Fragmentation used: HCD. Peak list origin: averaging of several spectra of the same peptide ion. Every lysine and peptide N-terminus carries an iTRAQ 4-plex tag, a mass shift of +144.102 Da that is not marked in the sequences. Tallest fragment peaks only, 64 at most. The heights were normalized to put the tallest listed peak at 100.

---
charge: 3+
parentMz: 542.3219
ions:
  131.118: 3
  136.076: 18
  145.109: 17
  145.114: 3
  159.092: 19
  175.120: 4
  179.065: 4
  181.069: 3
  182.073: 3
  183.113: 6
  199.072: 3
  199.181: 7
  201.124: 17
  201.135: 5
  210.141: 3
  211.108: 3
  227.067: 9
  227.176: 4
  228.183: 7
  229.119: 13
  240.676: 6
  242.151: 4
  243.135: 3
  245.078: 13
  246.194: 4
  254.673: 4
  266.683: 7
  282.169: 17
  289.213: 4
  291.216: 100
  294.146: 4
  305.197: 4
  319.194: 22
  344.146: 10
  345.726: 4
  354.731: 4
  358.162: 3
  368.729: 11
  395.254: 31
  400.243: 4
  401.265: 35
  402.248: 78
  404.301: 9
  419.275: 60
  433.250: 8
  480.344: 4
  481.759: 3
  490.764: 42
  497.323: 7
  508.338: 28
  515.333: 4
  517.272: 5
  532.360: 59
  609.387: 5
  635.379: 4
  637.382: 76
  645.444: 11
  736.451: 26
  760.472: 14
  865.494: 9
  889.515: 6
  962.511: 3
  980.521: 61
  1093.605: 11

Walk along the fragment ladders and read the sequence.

Precursor record: m/z 542.3219 | charge 3+ | neutral mass 1623.944 Da.

The y-ion series, read from the C-terminus, with a start of 19.018 (water plus a proton):
y1 291.216: +272.198 = K(+144.10)
y2 419.275: +128.059 = Q
y3 532.360: +113.085 = L/I
y4 645.444: +113.084 = L/I
y5 760.472: +115.028 = D
y6 889.515: +129.043 = E
The last y ion falls 735.44 short of MH+, which corresponds to a stretch of undetermined residues

b ions: N-terminus first, starting mass one proton (1.007):
b1 282.169: +281.162 = H with the terminal +144.10
b2 395.254: +113.085 = L/I
b3 508.338: +113.084 = L/I
b4 637.382: +129.044 = E
b5 736.451: +99.069 = V
b6 865.494: +129.043 = E
b7 980.521: +115.027 = D
b8 1093.605: +113.084 = L/I
Remaining mass between the last b ion and MH+ - H2O: 513.34 = a stretch of undetermined residues

The matched peptide reads HLLEVEDLLQK and has a calculated mass of 1623.944 Da. The ladders do not distinguish L from I.

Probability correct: 99%
Annotation: 291.216 (y1), 419.275 (y2), 210.141 (y2(2+)), 532.360 (y3), 266.683 (y3(2+)), 645.444 (y4), 760.472 (y5), 889.515 (y6), 282.169 (b1), 395.254 (b2), 508.338 (b3), 254.673 (b3(2+)), 637.382 (b4), 319.194 (b4(2+)), 736.451 (b5), 368.729 (b5(2+)), 865.494 (b6), 433.250 (b6(2+)), 980.521 (b7), 490.764 (b7(2+)), 1093.605 (b8), 401.265 (y2-H2O), 402.248 (y2-NH3), 515.333 (y3-NH3), 962.511 (b7-H2O), 481.759 (b7-H2O(2+)), 480.344 (a3), 609.387 (a4), 199.181 (internal LL-CO), 201.124 (internal EV-CO), 211.108 (internal EV-H2O), 227.067 (internal ED-H2O), 227.176 (internal LL), 229.119 (internal EV), 242.151 (internal LQ), 243.135 (internal LE), 245.078 (internal ED), 344.146 (internal VED), 358.162 (internal EVE), 145.109 (cleaved tag)